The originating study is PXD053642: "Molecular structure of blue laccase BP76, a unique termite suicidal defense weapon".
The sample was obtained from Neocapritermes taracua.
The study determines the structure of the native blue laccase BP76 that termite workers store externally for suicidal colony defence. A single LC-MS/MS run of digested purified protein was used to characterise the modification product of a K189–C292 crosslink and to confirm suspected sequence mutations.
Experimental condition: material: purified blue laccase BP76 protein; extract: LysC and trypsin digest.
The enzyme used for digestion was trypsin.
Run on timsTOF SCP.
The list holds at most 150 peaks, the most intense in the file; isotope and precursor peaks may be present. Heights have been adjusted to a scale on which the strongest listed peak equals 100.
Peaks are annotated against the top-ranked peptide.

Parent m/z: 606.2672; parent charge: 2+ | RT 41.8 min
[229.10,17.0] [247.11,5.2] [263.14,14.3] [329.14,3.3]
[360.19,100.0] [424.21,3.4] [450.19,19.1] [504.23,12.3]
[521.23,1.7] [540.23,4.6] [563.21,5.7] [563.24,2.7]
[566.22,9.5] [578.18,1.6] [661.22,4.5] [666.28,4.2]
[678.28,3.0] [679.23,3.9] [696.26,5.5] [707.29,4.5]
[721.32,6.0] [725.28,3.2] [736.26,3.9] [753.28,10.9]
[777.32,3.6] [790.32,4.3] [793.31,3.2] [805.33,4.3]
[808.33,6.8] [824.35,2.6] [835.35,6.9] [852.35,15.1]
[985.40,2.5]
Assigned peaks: y3 = 360.19; b4 = 450.19; int(PM) = 229.10; b8 = 852.35; y2 = 263.14; b7 = 753.28; b5-H2O = 563.21; b6 = 696.26; b7-NH3 = 736.26; b6-NH3 = 679.23; a8 = 824.35
Plausible peptides: {"GTQYMDGVPML": 0.75, "another sequence or form": 0.25}